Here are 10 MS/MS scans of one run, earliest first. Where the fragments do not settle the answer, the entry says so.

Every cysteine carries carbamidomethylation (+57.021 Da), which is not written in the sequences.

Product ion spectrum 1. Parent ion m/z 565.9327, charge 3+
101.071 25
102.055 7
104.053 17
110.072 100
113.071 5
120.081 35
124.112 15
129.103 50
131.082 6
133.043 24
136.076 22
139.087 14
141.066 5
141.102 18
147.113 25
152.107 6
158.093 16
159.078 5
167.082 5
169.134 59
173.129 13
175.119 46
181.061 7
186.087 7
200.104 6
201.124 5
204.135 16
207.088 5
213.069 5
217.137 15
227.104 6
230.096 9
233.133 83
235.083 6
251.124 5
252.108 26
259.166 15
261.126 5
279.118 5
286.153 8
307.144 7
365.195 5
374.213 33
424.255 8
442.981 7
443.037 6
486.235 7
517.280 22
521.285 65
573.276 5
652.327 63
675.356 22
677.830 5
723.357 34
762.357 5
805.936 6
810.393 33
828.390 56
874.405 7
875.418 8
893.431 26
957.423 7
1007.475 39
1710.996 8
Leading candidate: M(+15.99)IINHNM(+15.99)SAMFAQR [high, 99%]
Explained peaks: 101.071 Q immonium; 104.053 M immonium; 110.072 H immonium; 120.081 F immonium; 131.082 internal SA-CO; 141.066 internal SA-H2O; 158.093 y1-NH3; 159.078 internal SA; 175.119 y1; 200.104 internal AQ; 233.133 a2; 251.124 internal MF-CO; 252.108 internal NH; 261.126 b2; 279.118 internal MF; 286.153 y2-NH3; 365.195 internal INH; 374.213 b3; 424.255 b4-CH4SO; 521.285 y4; 652.327 y5; 675.356 b6-CH4SO; 723.357 y6; 810.393 y7; 893.431 y8-CH4SO; 957.423 y8; 1007.475 y9-CH4SO

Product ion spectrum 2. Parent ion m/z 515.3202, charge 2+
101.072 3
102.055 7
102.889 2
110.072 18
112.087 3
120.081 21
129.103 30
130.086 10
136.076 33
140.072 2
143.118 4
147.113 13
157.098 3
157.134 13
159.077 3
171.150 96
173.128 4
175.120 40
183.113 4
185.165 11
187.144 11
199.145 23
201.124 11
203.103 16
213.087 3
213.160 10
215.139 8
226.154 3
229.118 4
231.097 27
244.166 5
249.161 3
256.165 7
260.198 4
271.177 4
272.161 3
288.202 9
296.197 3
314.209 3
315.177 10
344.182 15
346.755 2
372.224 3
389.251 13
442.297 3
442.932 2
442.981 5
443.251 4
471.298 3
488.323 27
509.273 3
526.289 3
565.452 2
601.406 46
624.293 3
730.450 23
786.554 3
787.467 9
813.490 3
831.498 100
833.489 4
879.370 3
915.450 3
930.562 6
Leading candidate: VVTELVTIR [high, 99%]
Explained peaks: 102.055 E immonium; 112.087 R-NH3 immonium; 171.150 a2; 173.128 internal VT-CO; 175.120 y1; 183.113 internal VT-H2O; 185.165 internal LV-CO; 187.144 internal TI-CO; 199.145 b2; 201.124 internal VT; 203.103 internal TE-CO; 213.087 internal TE-H2O; 213.160 internal LV; 215.139 internal TI; 231.097 internal TE; 271.177 y2-NH3; 288.202 y2; 296.197 internal LVT-H2O; 314.209 internal LVT; 344.182 internal TEL; 372.224 y3-NH3; 389.251 y3; 443.251 internal VTEL; 471.298 y4-NH3; 488.323 y4; 601.406 y5; 730.450 y6; 813.490 y7-H2O; 831.498 y7; 930.562 y8

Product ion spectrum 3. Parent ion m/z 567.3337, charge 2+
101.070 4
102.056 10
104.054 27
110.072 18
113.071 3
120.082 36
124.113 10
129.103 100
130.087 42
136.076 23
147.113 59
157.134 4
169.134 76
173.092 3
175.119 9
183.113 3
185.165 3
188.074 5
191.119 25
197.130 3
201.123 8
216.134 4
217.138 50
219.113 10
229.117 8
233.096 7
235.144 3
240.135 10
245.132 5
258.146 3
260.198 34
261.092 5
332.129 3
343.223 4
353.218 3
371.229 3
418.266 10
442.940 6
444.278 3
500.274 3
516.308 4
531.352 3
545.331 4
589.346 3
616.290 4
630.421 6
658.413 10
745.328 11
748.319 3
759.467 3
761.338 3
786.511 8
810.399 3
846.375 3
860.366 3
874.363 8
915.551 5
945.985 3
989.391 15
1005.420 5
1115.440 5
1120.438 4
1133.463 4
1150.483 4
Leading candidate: AFEKLGLDLK [high, 99%]
Explained peaks: 102.056 E immonium; 120.082 F immonium; 129.103 y1-H2O; 130.087 y1-NH3; 147.113 y1; 191.119 a2; 219.113 b2; 260.198 y2; 353.218 internal EKL-H2O; 371.229 internal EKL; 545.331 y5; 658.413 y6; 786.511 y7; 915.551 y8

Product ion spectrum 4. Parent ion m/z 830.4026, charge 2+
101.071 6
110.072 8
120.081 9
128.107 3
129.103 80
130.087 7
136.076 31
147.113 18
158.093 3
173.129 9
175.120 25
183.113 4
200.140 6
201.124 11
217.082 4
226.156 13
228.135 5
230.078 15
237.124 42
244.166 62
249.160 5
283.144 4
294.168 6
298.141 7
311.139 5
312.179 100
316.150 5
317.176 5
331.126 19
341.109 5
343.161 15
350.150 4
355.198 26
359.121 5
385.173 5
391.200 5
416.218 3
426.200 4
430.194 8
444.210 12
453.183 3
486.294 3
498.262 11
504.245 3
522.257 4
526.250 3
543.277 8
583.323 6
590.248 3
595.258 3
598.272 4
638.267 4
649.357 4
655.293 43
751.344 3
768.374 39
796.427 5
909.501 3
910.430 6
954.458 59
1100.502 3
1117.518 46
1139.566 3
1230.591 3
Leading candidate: VTDNLYWIGGNDHR [high, 99%]
Explained peaks: 110.072 H immonium; 136.076 Y immonium; 158.093 y1-NH3; 173.129 a2; 175.120 y1; 183.113 b2-H2O; 200.140 internal NL-CO; 201.124 b2; 217.082 internal TD; 228.135 internal NL; 230.078 internal DN; 294.168 y2-H2O; 298.141 b3-H2O; 312.179 y2; 316.150 b3; 331.126 internal TDN; 343.161 internal DNL; 350.150 internal YW; 391.200 internal NLY; 430.194 b4; 444.210 internal TDNL; 526.250 b5-NH3; 543.277 b5; 598.272 y5; 638.267 y6-NH3; 655.293 y6; 751.344 y7-NH3; 768.374 y7; 954.458 y8; 1100.502 y9-NH3; 1117.518 y9; 1230.591 y10

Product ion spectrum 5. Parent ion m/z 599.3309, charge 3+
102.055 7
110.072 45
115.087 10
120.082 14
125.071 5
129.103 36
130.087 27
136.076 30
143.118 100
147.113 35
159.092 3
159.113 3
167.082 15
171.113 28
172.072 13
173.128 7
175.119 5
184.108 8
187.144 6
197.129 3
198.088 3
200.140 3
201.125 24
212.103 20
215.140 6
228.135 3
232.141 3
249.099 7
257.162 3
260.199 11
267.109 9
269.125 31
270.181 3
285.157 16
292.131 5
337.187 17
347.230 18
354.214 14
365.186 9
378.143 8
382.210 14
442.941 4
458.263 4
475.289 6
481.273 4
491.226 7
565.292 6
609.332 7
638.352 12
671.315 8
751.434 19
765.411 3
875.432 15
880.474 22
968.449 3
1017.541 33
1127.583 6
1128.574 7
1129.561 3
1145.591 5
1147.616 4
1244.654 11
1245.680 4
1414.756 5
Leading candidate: AVPNGLVQHELYQSLK [high, 99%]
Explained peaks: 102.055 E immonium; 110.072 H immonium; 129.103 y1-H2O; 130.087 y1-NH3; 136.076 Y immonium; 143.118 a2; 147.113 y1; 171.113 b2; 172.072 internal NG; 173.128 internal SL-CO; 184.108 internal PN-CO; 197.129 internal VP; 200.140 internal VQ-CO; 201.125 internal SL; 212.103 internal PN; 228.135 internal VQ; 249.099 internal HE-H2O; 260.199 y2; 267.109 internal HE; 269.125 internal PNG; 270.181 internal GLV; 285.157 internal NGL; 292.131 internal YQ; 347.230 y3; 354.214 a4; 365.186 b4-NH3; 382.210 b4; 458.263 y4-NH3; 475.289 y4; 638.352 y5; 751.434 y6; 880.474 y7; 1017.541 y8; 1127.583 y9-H2O; 1128.574 y9-NH3; 1145.591 y9; 1244.654 y10

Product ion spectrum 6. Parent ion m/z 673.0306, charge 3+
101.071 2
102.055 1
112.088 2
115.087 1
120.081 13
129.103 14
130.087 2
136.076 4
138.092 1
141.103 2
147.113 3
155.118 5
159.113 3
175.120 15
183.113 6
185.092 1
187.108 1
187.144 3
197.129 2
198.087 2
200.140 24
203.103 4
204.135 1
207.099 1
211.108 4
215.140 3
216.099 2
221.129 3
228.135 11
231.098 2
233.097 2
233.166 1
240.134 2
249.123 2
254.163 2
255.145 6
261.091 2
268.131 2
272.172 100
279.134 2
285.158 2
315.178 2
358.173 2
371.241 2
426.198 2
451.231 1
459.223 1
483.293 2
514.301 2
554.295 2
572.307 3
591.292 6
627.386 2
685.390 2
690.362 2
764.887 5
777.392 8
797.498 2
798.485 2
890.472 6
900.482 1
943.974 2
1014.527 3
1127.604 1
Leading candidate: NLGSAIGGKDTILSVGFDPR [fairly high, 90%]
Explained peaks: 112.088 R-NH3 immonium; 120.081 F immonium; 159.113 internal SV-CO; 175.120 y1; 187.108 internal SV; 187.144 internal TI-CO; 197.129 internal TI-H2O; 198.087 internal GSA-H2O; 200.140 a2; 211.108 b2-NH3; 215.140 internal TI; 216.099 internal GSA; 228.135 b2; 254.163 y2-H2O; 255.145 y2-NH3; 268.131 b3-NH3; 272.172 y2; 285.158 b3; 358.173 internal GGKD; 426.198 b5-NH3; 591.292 y5; 690.362 y6; 777.392 y7; 890.472 y8; 1014.527 b11; 1127.604 b12

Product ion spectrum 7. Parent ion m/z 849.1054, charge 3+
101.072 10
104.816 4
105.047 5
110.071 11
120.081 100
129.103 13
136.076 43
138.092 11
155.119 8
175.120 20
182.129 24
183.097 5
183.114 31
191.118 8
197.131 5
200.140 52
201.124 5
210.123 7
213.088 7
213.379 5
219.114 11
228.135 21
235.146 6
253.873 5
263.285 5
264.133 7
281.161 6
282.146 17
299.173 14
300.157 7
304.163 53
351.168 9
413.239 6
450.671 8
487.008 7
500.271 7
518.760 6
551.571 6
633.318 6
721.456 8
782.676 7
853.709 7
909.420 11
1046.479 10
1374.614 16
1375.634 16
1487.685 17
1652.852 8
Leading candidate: QVAFLSPTTILAEQHFETLDER [fairly high, 90%]
Explained peaks: 101.072 a1; 110.071 H immonium; 120.081 F immonium; 175.120 y1; 183.114 internal LS-H2O; 191.118 internal AF-CO; 200.140 a2; 201.124 internal LS; 210.123 b2-H2O; 219.114 internal AF; 228.135 b2; 281.161 b3-H2O; 282.146 b3-NH3; 299.173 b3; 304.163 y2; 413.239 internal PTTI; 633.318 y5; 909.420 y7; 1046.479 y8; 1374.614 y11; 1487.685 y12

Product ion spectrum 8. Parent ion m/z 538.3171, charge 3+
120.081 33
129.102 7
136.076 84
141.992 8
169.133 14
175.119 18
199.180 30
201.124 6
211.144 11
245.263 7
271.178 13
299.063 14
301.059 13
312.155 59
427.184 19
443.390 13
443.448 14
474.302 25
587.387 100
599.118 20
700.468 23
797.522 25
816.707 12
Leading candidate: LIDPVDYPILSVLR [fairly high, 90%]
Explained peaks: 136.076 Y immonium; 175.119 y1; 199.180 a2; 201.124 internal LS; 211.144 internal PI; 271.178 y2-NH3; 312.155 internal DPV; 427.184 internal DPVD; 474.302 y4; 587.387 y5; 700.468 y6; 797.522 y7

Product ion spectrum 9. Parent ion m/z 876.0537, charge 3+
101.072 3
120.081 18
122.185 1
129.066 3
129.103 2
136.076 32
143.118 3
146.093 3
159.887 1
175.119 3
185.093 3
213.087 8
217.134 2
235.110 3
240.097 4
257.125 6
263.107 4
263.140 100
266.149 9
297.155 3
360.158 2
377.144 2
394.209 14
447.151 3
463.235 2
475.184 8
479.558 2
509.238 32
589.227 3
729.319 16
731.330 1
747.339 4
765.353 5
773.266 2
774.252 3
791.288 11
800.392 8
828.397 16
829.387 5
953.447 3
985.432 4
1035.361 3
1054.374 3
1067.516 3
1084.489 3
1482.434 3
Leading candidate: QQPPAQDYGVPDFDNSDFDNLPF [low, 60%]
Explained peaks: 101.072 a1; 120.081 F immonium; 136.076 Y immonium; 185.093 internal PD-CO; 213.087 internal PD; 240.097 b2-NH3; 257.125 b2; 263.140 y2; 266.149 internal PPA; 297.155 internal PAQ; 360.158 internal PDF; 377.144 internal FDN; 394.209 internal QPPA; 475.184 internal PDFD; 509.238 internal PPAQD; 589.227 internal PDFDN; 747.339 b7-H2O; 765.353 b7; 985.432 b9

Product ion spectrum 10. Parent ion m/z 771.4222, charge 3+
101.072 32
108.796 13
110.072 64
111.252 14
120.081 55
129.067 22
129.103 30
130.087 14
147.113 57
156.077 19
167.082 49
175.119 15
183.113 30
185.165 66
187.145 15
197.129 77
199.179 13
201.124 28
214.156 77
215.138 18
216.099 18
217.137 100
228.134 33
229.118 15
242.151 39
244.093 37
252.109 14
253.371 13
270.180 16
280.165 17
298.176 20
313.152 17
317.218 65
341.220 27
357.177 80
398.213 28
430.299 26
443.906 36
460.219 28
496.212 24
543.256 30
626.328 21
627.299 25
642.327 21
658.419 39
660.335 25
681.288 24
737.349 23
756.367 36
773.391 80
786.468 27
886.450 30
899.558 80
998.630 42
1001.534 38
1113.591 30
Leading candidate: QLLDDSTLVTLINIFIDNHK [fairly high, 90%]
Explained peaks: 101.072 a1; 110.072 H immonium; 120.081 F immonium; 129.103 y1-H2O; 130.087 y1-NH3; 147.113 y1; 214.156 a2; 242.151 b2; 341.220 internal LIN; 398.213 y3; 496.212 y4-NH3; 626.328 y5; 756.367 y6-NH3; 773.391 y6; 886.450 b8; 1113.591 y9

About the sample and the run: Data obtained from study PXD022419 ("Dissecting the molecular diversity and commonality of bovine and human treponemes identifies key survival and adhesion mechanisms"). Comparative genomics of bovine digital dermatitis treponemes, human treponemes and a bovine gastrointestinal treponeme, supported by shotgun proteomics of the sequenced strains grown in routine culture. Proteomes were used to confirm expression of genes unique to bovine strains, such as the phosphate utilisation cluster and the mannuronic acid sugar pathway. Conditions of this sample: material: cell pellet. enzyme=trypsin. Measurements were performed with Q Exactive as the instrument.